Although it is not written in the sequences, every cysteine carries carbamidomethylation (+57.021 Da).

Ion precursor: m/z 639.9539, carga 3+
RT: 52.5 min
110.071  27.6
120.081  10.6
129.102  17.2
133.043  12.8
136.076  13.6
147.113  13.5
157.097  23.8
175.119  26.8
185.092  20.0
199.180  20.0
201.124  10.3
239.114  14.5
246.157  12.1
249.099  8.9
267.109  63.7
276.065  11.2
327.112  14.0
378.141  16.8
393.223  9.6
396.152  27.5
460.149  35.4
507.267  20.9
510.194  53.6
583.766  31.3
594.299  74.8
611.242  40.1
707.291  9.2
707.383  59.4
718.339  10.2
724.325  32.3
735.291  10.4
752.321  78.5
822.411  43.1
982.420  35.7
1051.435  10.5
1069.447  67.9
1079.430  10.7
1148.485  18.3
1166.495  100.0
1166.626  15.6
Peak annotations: 110.071 H immonium | 120.081 F immonium | 133.043 C(cam) immonium | 157.097 internal PS-28 | 175.119 y1 | 185.092 internal PS | 201.124 internal LS | 239.114 a2 | 246.157 y2 | 249.099 b2-18 | 267.109 b2 | 276.065 internal CD | 378.141 b3-18 | 393.223 y3 | 396.152 b3 | 460.149 internal PSCD | 507.267 y4 | 510.194 b4 | 583.766 y10^2 | 594.299 y5 | 707.383 y6 | 724.325 a6 | 735.291 b6-17 | 752.321 b6 | 822.411 y7
Sequences that fit:
1. HEENEIPSCDLSNFAR, probability 99%
Mass error: +3.9 ppm
Matched intensity: 65%
Bonds covered: 11 of 15
From protein: Teneurin-4 (TENM4, Q6N022)
Position in protein: 1003-1018
Observed mass: 1916.840 Da
Order taken from the database: H1-E2, E5-I6, P7-C9

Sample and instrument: Taxon: Homo sapiens. Experimental condition: clinical group: histologically normal; time: adult; material: ovary; extract: basic reversed-phase peptide fractionation; method: basic reversed-phase fractionation, LTQ Orbitrap Elite; fraction: 02. The protease used was trypsin. Fragmentation was done with HCD.